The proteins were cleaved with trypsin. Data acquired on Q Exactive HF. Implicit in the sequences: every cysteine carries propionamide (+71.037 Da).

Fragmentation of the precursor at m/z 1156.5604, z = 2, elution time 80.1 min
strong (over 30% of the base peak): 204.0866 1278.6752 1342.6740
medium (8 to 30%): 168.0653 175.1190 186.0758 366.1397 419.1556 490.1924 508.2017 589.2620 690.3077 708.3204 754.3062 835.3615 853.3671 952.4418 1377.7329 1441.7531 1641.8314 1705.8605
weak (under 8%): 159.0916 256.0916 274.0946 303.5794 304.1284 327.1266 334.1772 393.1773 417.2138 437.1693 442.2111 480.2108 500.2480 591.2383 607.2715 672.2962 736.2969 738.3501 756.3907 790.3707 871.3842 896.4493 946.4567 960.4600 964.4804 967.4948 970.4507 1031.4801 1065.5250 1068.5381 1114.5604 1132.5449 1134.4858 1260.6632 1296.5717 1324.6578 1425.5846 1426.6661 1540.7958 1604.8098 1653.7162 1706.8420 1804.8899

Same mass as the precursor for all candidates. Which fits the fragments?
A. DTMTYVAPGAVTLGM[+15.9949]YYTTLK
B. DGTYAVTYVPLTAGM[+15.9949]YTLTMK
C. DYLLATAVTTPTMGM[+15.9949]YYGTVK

Chosen: B (DGTYAVTYVPLTAGM[+15.9949]YTLTMK). Match counts for b and y ions: 0 for A, 15 for B and 0 for C.

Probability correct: 0.90
Alternatives: DGTYAVTYVPLTAGMYTLTM[+15.9949]K (0.10)
Fragment matches (best match):
256.0916 b(3)-H2O
334.1772 internal-YAV
393.1773 internal-GTYA
419.1556 b(4)-H2O
437.1693 b(4)
480.2108 a(5)
490.1924 b(5)-H2O
508.2017 b(5)
589.2620 b(6)-H2O
607.2715 b(6)
690.3077 b(7)-H2O
708.3204 b(7)
756.3907 y(6)
853.3671 b(8)-H2O
871.3842 b(8)
896.4493 y(8)-CH4SO
952.4418 b(9)-H2O
960.4600 y(8)
967.4948 y(9)-CH4SO
970.4507 b(9)
1031.4801 y(9)
1068.5381 y(10)-CH4SO
1132.5449 y(10)
1278.6752 y(12)-CH4SO
1324.6578 y(12)-H2O
1342.6740 y(12)
1441.7531 y(13)
1604.8098 y(14)
1705.8605 y(15)
1804.8899 y(16)